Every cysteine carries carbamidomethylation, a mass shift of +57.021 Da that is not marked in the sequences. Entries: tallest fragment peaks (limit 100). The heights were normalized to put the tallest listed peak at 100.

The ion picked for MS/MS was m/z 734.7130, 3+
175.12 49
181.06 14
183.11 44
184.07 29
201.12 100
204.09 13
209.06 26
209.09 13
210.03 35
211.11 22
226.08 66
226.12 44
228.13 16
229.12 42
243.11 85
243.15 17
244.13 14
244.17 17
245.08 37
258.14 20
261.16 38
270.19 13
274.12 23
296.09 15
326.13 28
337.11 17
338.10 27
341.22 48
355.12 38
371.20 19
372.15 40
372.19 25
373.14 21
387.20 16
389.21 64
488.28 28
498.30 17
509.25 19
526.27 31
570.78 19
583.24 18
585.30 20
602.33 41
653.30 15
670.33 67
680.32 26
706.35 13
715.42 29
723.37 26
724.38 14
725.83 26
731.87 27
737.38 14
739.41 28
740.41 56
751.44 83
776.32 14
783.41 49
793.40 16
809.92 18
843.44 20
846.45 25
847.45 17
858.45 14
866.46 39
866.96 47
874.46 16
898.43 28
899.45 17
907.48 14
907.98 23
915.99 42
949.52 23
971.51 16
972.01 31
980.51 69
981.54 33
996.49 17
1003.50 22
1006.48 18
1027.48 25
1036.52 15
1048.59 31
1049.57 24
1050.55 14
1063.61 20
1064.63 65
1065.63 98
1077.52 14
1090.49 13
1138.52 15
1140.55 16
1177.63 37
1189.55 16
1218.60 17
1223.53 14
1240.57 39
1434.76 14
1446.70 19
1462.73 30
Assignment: NQEVLRPPLQEDIGSHNQK, probability 98%
PTMs: none
Theoretical neutral mass: 2201.1189 Da
Precursor error: -0.8 ppm
Matched intensity: 38%
Backbone bonds with an ion: 11 of 18
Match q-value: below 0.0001
Neutral mass: 2201.117 Da
Peak identities: b2-NH3 = 226.08; b2 = 243.11; y2-NH3 = 258.14; b3-NH3 = 355.12; y3-H2O = 371.20; b3 = 372.15; y3-NH3 = 372.19; internal QED = 373.14; y3 = 389.21; internal EVLR = 498.30; y4-NH3 = 509.25; y4 = 526.27; y6-NH3 = 653.30; y6 = 670.33; internal PPLQED = 680.32; b6-NH3 = 723.37; y13^2 = 731.87; b6 = 740.41; y7 = 783.41; y14^2 = 809.92; y15^2 = 866.46; y15^2 isotope = 866.96; y8 = 898.43; y16-NH3^2 = 907.48; y16-NH3^2 isotope = 907.98; y16^2 = 915.99; y17-H2O^2 = 971.51; y17-NH3^2 = 972.01; y17^2 = 980.51; y9 = 1027.48; y10-NH3 = 1138.52; y13 = 1462.73

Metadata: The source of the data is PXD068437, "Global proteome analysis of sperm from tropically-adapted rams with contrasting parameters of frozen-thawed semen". Biological source: Ovis aries. Sample conditions: strain: hair sheep. The digesting enzyme was trypsin. These spectra were measured on Q Exactive Plus.